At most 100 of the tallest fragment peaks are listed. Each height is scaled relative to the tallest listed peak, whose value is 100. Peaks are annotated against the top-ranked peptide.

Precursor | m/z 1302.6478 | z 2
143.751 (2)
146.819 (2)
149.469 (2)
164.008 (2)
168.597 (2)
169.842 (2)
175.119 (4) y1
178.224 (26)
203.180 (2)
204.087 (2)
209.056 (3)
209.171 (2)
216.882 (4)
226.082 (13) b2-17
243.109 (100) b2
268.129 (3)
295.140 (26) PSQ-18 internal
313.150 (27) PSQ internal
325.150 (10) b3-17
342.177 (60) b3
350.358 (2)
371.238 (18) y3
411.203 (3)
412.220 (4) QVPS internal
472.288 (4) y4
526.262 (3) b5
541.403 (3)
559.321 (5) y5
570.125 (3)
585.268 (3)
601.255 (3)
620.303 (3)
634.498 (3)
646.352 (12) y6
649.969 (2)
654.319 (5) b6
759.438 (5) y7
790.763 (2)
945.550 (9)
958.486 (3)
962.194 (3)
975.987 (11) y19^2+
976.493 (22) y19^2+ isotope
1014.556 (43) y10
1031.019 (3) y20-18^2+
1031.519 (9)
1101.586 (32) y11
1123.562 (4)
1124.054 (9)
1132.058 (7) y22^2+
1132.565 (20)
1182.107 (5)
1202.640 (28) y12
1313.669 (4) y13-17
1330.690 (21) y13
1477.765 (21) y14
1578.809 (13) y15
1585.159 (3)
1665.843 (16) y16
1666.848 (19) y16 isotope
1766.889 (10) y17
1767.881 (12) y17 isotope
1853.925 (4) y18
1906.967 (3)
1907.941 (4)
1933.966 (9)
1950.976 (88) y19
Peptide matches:
- NQVPSQPSTSTFQTSPSALSSTPVR 99%
Chemical formula: C110H178N32O41
Monoisotopic mass: 2603.2827 Da
Precursor mass error: -0.6 ppm
Matched intensity: 80%
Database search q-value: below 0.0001
Precursor neutral mass: 2603.281 Da
Stretches of unproven order: N1-Q2, P4-S5, P16-A18, P23-V24

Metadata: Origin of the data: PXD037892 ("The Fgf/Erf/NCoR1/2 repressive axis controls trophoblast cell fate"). The sample was obtained from Mus musculus. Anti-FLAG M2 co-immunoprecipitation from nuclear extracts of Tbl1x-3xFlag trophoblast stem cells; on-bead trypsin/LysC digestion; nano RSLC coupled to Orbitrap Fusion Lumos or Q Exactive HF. Conditions of this sample: strain: TSGFP trophoblast stem cell line; material: trophoblast stem cells; genotype: Tbl1x-3xFlag overexpression; treatment: PD0325901; dose: 3 µM; extract: anti-FLAG co-immunoprecipitation of nuclear extract, on-bead digest; method: Orbitrap Fusion Lumos. Proteins were subjected to digestion with trypsin. The method of fragmentation was HCD.